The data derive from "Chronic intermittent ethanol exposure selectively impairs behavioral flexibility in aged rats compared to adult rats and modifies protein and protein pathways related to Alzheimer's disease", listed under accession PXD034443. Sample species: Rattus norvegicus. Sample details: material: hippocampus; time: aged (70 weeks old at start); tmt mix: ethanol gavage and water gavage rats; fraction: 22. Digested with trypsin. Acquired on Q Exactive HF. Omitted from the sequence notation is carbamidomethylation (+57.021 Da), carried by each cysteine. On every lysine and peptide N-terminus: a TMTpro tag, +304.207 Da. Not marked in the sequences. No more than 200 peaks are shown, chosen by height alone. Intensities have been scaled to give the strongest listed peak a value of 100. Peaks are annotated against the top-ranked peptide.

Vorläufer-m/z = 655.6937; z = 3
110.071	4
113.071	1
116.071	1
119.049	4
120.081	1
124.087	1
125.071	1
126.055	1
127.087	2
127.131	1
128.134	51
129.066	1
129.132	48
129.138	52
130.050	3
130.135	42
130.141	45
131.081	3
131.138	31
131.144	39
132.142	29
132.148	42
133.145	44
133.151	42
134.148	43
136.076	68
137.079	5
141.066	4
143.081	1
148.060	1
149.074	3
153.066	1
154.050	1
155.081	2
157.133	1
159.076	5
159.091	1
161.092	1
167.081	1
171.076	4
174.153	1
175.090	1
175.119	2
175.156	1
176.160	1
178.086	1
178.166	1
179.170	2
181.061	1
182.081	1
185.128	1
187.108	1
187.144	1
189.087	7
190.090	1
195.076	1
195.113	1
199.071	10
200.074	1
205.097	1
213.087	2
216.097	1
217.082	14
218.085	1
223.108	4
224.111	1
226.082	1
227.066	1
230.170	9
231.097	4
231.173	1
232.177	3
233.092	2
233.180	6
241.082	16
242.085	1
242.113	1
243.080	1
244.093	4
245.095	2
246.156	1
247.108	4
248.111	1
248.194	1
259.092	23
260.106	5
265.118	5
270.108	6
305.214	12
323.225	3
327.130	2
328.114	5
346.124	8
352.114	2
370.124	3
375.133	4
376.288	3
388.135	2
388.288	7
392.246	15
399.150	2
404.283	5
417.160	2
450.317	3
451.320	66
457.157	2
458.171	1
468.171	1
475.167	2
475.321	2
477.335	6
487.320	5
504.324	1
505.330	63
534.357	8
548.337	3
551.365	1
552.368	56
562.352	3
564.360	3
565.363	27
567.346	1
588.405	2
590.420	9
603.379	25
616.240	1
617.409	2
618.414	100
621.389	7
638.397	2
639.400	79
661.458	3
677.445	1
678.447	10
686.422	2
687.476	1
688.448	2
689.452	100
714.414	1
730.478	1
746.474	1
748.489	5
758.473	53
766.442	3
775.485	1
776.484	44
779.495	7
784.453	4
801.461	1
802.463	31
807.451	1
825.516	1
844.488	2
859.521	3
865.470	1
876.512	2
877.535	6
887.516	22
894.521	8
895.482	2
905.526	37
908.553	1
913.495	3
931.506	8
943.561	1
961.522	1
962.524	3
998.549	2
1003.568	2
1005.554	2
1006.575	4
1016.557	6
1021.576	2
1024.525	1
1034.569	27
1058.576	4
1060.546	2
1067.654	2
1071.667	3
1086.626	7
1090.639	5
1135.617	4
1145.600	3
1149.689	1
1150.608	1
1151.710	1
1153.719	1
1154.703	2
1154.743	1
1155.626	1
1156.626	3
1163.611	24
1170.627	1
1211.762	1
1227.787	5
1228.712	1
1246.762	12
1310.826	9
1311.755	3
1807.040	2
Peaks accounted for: y1 +K 451.320 | y2 +T 552.368 | y3 +S 639.400 | y4 +Y 802.463 | y5 +E 931.506 | y6 +E 1060.546 | b1 +S 392.246 | b2 +L 505.330 | b3 +I 618.414 | b4 +A 689.452 | b5 +S 776.484 | b6 +E 905.526 | b7 +E 1034.569 | b8 +E 1163.611 | y2-H2O 534.357 | y3-H2O 621.389 | y4-H2O 784.453 | y5-H2O 913.495 | b2-H2O 487.320 | b5-H2O 758.473 | b6-H2O 887.516 | b7-H2O 1016.557 | b8-H2O 1145.600 | a2 477.335 | a3 590.420 | a4 661.458 | a5 748.489 | a6 877.535 | a7 1006.575 | a8 1135.617 | AS-CO internal 131.081 | AS-H2O internal 141.066 | IA-CO internal 157.133 | AS internal 159.076 | ST-CO internal 161.092 | ST-H2O internal 171.076 | IA internal 185.128 | ST internal 189.087 | SE-H2O internal 199.071 | SE internal 217.082 | EE-CO internal 231.097 | EE-H2O internal 241.082 | EE internal 259.092 | SEE-H2O internal 328.114 | SEE internal 346.124 | EEE-H2O internal 370.124 | EEE internal 388.135 | ASEE internal 417.160 | SEEE internal 475.167 | Imm-Y 136.076 | tag ion 305.214 | tag reporter 127.131 | tag reporter 128.134 | tag reporter 129.132 | tag reporter 129.138 | tag reporter 130.135 | tag reporter 130.141 | tag reporter 131.138 | tag reporter 131.144 | tag reporter 132.142 | tag reporter 132.148 | tag reporter 133.145 | tag reporter 133.151 | tag reporter 134.148 | Imm-Y iso1 137.079 | ST internal iso1 190.090 | SE-H2O internal iso1 200.074 | SE internal iso1 218.085 | EE-H2O internal iso1 242.085
Interpretation: SLIASEEEYSTK 99%
Mods: only the fixed ones
Error: -0.3 ppm
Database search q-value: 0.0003
Taxon: Rattus norvegicus
Observed mass: 1964.059 Da